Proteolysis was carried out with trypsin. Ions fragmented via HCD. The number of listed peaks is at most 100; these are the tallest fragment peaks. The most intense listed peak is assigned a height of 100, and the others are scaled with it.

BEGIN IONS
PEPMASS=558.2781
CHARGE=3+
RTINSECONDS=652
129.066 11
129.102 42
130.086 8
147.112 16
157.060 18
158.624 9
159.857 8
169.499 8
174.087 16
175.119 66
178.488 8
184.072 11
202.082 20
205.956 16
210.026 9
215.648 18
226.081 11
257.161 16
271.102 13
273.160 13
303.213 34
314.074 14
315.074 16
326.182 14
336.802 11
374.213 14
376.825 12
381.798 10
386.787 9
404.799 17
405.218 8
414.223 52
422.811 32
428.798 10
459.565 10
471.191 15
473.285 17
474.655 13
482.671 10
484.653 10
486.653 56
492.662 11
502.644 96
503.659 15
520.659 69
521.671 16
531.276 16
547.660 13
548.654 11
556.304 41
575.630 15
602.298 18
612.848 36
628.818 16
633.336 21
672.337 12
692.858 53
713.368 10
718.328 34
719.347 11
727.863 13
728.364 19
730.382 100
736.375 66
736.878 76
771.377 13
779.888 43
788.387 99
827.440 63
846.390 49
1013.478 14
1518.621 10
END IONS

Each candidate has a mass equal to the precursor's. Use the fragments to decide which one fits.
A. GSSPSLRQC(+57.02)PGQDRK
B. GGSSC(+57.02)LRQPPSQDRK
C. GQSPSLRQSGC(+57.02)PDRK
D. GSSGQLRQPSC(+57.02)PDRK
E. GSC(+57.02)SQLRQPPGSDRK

Select B (GGSSC(+57.02)LRQPPSQDRK). Matches (b and y ions) = 2 for A, 14 for B, 2 for C, 4 for D and 2 for E.

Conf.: high
Ion assignments: 147.112 (y1+ +K); 303.213 (y2+ +R); 633.336 (y5+ +SQD); 730.382 (y6+ +P); 827.440 (y7+ +P); 414.223 (y7++); 556.304 (y9++ +RQ); 612.848 (y10++ +L); 692.858 (y11++ +C(+57.02)); 736.375 (y12++ +S); 779.888 (y13++ +S); 202.082 (b3+ +GGS); 718.328 (b7+); 846.390 (b8+ +Q); 129.102 (y1-H2O+); 130.086 (y1-NH3+); 713.368 (y6-NH3+); 405.218 (y7-H2O++); 727.863 (y12-NH3++); 771.377 (y13-NH3++); 184.072 (b3-H2O+); 271.102 (b4-H2O+); 174.087 (a3+); 728.364 (y12-NH3++ isotope); 736.878 (y12++ isotope)